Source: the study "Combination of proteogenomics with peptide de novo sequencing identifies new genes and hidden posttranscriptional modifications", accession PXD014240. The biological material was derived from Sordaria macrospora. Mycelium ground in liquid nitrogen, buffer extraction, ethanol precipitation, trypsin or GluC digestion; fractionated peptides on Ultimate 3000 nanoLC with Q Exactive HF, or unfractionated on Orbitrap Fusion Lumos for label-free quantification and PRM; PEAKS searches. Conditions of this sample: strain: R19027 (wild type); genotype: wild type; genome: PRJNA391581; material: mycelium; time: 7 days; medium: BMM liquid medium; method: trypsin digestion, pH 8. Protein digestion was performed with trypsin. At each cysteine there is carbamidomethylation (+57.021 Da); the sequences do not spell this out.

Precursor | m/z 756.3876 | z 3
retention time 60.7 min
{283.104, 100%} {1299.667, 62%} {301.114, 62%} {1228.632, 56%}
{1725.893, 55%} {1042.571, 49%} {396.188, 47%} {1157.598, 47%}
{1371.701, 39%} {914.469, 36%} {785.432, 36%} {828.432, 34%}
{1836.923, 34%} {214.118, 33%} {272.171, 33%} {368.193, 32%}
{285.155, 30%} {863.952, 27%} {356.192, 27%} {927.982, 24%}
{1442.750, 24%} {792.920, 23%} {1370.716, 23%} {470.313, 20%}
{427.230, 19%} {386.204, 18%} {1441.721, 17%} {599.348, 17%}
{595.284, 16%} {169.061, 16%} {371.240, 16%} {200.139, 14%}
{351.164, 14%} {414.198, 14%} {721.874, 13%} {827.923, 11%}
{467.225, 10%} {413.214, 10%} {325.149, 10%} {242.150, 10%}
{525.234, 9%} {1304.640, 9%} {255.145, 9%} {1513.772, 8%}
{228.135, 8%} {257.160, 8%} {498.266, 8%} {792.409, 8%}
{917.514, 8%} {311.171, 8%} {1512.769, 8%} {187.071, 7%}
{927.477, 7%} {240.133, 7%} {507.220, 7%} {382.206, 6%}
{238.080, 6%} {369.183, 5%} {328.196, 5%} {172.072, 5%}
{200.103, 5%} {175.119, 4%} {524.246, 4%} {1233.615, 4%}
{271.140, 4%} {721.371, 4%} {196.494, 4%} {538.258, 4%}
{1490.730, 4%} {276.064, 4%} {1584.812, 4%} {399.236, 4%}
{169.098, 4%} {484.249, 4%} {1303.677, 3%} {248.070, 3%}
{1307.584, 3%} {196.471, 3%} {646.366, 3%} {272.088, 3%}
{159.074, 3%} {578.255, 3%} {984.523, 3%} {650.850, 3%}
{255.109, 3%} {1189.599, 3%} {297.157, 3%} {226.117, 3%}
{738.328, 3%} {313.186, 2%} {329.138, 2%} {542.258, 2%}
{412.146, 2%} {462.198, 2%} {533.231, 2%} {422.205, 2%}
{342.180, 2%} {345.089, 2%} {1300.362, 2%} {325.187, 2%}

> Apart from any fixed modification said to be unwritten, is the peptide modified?
Negative.

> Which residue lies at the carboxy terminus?
It is arginine (R).

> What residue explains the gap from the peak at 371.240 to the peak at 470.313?
The spacing comes out at 99.073. That corresponds to valine (V), residue mass 99.068.

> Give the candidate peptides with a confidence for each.
EGNLQAAAAAAAADKEWEVVPR
Conf.: 99%
Alternative assignments: nothing close

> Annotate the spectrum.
{"283.104": "b3-H2O", "1299.667": "y11", "301.114": "b3", "1228.632": "y10", "1725.893": "y17", "1042.571": "y8", "396.188": "b4-H2O", "1157.598": "y9", "914.469": "y7", "785.432": "y6", "1836.923": "y18-NH3", "214.118": "internal-AAA", "272.171": "y2", "285.155": "internal-GNL", "356.192": "internal-NLQ", "1370.716": "y12", "470.313": "y4", "427.230": "internal-NLQA", "386.204": "a4", "1441.721": "y13", "599.348": "y5", "595.284": "b6-H2O", "169.061": "b2-H2O", "371.240": "y3", "200.139": "internal-NL-CO", "414.198": "b4", "827.923": "y16^2+", "413.214": "internal-GNLQ", "242.150": "internal-LQ", "525.234": "b5-NH3", "255.145": "y2-NH3", "1513.772": "y14 13C", "228.135": "internal-NL", "792.409": "y15^2+", "1512.769": "y14", "187.071": "b2", "927.477": "y18^2+", "172.072": "internal-GN", "200.103": "internal-QA", "175.119": "y1", "524.246": "b5-H2O", "271.140": "internal-QAA", "721.371": "y13^2+", "159.074": "a2", "738.328": "b8-NH3", "313.186": "internal-LQA", "542.258": "b5"}

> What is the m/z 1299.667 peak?
That's y11 at m/z 1299.667, in other words the last 11 residues (AADKEWEVVPR), charge 1+.